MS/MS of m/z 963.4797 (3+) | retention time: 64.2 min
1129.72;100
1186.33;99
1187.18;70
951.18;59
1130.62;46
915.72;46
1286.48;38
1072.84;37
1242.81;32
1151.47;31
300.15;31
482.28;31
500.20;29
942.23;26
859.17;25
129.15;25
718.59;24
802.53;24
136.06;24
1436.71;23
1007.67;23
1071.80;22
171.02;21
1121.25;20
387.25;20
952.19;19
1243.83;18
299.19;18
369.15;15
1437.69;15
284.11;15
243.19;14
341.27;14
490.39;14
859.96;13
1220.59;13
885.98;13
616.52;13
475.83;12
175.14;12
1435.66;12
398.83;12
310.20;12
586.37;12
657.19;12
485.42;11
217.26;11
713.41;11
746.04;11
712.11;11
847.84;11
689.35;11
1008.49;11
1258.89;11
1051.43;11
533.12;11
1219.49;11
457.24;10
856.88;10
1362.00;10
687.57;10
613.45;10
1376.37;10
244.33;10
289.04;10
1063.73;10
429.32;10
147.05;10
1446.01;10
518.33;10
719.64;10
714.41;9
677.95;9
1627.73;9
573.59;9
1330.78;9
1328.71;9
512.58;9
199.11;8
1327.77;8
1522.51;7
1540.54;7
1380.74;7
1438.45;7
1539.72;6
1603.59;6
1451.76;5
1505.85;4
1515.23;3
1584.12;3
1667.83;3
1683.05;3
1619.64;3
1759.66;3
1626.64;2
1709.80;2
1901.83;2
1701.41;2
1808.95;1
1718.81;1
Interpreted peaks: 1129.72 (y20 2+), 1186.33 (y21 2+), 951.18 (y17 2+ or b18 2+), 915.72 (y16 2+), 1286.48 (y23 2+), 1242.81 (y22 2+), 300.15 (b3-H2O), 500.20 (b5-H2O), 859.17 (y15 2+), 802.53 (y14 2+), 1007.67 (y18 2+), 387.25 (b4-H2O), 616.52 (y10 2+), 175.14 (y1), 689.35 (y5), 613.45 (b6-H2O), 518.33 (b5), 199.11 (b2-H2O), 1327.77 (y24-H2O 2+), 1603.59 (y14)
First choice: ESTSLLDELALINNGSDKGNQQEKER
Posterior probability: 0.99
Could also be: none found
PTMs: none | Calculated monoisotopic mass: 2887.4159 Da | Explained intensity: 37% | Bond coverage: 11 of 25 | Protein match: SEC14 domain and spectrin repeat-containing protein 1 (SESTD1, Q86VW0) | Location: 169-194 | Observed mass: 2887.417 Da | Order not shown by the fragments: E1-T3, D7-E8, L9-A10, N13-S16, D17-Q21, Q22-E25

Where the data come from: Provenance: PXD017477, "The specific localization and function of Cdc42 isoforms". The sample comes from Homo sapiens. Conditions of this sample: strain: HEK; material: cell lysate; extract: GFP-Trap immunoprecipitation, on-bead trypsin/LysC digest; time: 2 days after transfection. The enzyme used for digestion was trypsin. Peptides were fragmented with HCD and the spectra were recorded on Orbitrap Fusion. Low-resolution MS/MS; allow 0.5 m/z on fragment masses.